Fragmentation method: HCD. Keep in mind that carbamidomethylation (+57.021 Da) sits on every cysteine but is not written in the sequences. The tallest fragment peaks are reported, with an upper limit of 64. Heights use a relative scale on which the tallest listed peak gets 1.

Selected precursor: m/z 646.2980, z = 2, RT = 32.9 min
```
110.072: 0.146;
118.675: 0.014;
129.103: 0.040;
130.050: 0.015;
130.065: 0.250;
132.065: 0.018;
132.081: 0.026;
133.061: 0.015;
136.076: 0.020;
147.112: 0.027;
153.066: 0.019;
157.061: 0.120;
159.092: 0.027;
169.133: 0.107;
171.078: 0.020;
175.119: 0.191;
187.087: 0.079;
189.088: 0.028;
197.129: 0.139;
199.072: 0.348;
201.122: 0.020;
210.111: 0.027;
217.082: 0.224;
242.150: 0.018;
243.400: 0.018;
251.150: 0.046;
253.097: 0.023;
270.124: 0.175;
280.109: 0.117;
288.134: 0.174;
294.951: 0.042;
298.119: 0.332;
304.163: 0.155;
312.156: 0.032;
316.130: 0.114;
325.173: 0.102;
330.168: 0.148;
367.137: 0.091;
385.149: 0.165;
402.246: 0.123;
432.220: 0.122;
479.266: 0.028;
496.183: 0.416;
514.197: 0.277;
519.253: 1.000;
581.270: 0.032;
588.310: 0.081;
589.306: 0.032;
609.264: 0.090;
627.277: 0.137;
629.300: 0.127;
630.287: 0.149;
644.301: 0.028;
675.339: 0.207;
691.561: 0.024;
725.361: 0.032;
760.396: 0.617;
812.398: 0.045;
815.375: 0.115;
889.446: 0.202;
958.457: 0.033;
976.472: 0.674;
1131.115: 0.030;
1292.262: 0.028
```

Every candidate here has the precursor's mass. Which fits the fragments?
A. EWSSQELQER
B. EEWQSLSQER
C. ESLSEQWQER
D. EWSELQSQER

D - EWSELQSQER. The counts of b and y ions that match are 6 for A, 4 for B, 5 for C and 8 for D.

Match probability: 99%
Marked peaks: {"y1": 175.12, "y2": 304.16, "y3": 432.22, "y4": 519.25, "y6": 760.40, "y7": 889.45, "y8": 976.47, "b2": 316.13, "y5-H2O": 629.30, "y5-NH3": 630.29, "y8-H2O": 958.46, "b2-H2O": 298.12, "b3-H2O": 385.15, "b4-H2O": 514.20, "b5-H2O": 627.28, "a2": 288.13, "internal SE-CO": 189.09, "internal SE-H2O": 199.07, "internal SE": 217.08, "internal LQ": 242.15, "internal SEL-H2O": 312.16, "internal SEL": 330.17, "immonium W": 159.09}